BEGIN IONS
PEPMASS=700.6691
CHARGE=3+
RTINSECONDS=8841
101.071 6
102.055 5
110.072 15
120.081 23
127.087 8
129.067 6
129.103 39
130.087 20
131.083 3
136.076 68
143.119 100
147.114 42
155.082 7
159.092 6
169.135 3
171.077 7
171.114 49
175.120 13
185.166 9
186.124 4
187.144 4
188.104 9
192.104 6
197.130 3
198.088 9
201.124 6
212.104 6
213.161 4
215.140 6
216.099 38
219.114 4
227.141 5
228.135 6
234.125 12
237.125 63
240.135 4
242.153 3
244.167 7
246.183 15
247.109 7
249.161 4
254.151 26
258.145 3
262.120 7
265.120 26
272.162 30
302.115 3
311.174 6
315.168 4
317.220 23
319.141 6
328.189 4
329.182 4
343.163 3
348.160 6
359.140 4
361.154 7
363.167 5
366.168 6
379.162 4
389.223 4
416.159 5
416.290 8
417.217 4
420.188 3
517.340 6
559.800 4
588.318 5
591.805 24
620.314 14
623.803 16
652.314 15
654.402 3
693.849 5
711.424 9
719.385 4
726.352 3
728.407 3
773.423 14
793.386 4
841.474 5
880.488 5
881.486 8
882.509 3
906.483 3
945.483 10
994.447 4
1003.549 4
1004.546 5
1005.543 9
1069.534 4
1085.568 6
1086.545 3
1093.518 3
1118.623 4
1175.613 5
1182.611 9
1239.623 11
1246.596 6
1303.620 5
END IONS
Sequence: GITYTNFGPGM(ox)SM(ox)GHTVAVK (0.99)
Mods: oxidation on M11 and oxidation on M13
Calculated mass: 2098.9816 Da
Precursor mass error: +1.8 ppm
Intensity explained: 77%
Cleavages seen: 12 of 19
Order taken from the database: G1-I2, Y4-F7, P9-M11, S12-M13
Peak labels:
110.07 → immonium H
120.08 → immonium F
127.09 → internal GP-CO
129.10 → y1-H2O
130.09 → y1-NH3
136.08 → immonium Y
143.12 → a2
147.11 → y1
155.08 → internal GP
171.11 → b2
187.14 → internal IT-CO
188.10 → internal TN-CO
197.13 → internal IT-H2O
198.09 → internal TN-H2O
201.12 → internal TV
212.10 → internal GPG
215.14 → internal IT
216.10 → internal TN
234.13 → internal NF-CO
237.13 → internal TY-CO
244.17 → a3
246.18 → y2
247.11 → internal TY-H2O
254.15 → b3-H2O
262.12 → internal NF
265.12 → internal TY
272.16 → b3
317.22 → y3
319.14 → internal NFG
359.14 → internal GPGM(ox)
361.15 → internal YTN-H2O
363.17 → internal TNF
366.17 → internal TYT
379.16 → internal YTN
416.29 → y4
417.22 → b4-H2O
420.19 → internal TNFG
517.34 → y5
591.81 → y12-CH4SO²⁺
620.31 → y13-CH4SO²⁺
623.80 → y12²⁺
652.31 → y13²⁺
654.40 → y6
711.42 → y7
881.49 → y9-CH4SO
945.48 → y9
1239.62 → y13-CH4SO
1246.60 → y12
1303.62 → y13

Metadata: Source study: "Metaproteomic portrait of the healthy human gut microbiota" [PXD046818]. Sample details: organism: human gut metagenome; material: feces; clinical group: healthy. Proteins were subjected to digestion with trypsin. Fragment spectra were generated by HCD and measured on orbitrap.